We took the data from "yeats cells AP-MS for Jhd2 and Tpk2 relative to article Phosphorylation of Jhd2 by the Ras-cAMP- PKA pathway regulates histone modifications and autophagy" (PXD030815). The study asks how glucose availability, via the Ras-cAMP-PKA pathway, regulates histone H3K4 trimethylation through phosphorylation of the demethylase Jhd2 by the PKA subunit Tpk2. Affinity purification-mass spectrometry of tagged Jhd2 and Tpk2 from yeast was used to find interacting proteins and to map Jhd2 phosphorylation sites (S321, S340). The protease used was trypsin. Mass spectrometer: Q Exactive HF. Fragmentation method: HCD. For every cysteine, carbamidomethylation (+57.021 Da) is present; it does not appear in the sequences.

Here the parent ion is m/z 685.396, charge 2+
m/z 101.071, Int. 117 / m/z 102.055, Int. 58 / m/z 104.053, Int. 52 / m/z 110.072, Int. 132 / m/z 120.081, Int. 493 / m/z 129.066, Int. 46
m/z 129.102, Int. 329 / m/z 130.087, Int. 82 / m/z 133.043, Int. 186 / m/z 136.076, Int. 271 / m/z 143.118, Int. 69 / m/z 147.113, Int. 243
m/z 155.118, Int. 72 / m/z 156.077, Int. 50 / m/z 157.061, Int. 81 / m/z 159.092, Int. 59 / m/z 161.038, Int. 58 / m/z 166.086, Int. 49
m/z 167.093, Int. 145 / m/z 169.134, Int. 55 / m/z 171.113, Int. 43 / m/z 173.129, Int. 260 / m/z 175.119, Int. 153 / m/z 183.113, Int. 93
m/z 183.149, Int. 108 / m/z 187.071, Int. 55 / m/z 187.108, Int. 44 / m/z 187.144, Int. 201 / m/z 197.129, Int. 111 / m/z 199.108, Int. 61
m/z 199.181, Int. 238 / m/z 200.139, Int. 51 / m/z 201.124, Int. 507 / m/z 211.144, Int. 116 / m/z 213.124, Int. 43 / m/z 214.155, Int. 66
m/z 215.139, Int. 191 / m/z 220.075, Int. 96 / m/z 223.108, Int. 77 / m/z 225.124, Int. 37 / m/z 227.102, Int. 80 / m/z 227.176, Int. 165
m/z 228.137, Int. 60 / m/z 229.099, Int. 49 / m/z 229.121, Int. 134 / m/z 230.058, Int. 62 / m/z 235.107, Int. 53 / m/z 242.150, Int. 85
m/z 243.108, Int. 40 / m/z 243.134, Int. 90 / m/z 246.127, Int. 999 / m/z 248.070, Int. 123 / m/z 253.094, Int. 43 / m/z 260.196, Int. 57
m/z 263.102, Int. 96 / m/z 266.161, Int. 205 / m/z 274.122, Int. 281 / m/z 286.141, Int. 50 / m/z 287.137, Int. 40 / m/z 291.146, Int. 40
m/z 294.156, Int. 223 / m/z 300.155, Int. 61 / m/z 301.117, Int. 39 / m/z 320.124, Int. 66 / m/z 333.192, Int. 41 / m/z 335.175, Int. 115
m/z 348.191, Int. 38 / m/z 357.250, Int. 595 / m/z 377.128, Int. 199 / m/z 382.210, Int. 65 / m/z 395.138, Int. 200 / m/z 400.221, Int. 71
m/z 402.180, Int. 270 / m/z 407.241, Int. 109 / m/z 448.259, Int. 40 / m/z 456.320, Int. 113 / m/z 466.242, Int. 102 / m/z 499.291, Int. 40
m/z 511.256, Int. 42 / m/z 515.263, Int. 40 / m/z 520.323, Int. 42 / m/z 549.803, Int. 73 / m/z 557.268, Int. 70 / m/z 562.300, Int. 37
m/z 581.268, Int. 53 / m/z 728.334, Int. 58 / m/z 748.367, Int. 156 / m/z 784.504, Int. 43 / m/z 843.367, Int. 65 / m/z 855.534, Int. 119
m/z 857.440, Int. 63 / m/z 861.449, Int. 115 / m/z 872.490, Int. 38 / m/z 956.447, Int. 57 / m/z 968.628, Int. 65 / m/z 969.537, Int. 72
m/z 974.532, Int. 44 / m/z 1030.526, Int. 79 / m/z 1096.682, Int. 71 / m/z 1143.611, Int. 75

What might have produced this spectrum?
1. CIQIANTIVPLK (prob. 99%)

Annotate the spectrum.
246.13,a2
357.25,y3
129.10,y1-H2O
274.12,b2
402.18,b3
147.11,y1
133.04,a1
855.53,y8
101.07,imm(Q)
456.32,y4
130.09,y1-NH3
400.22,int. IANT
1096.68,y10
968.63,y9
260.20,y2
784.50,y7
287.14,int. ANT
515.26,b4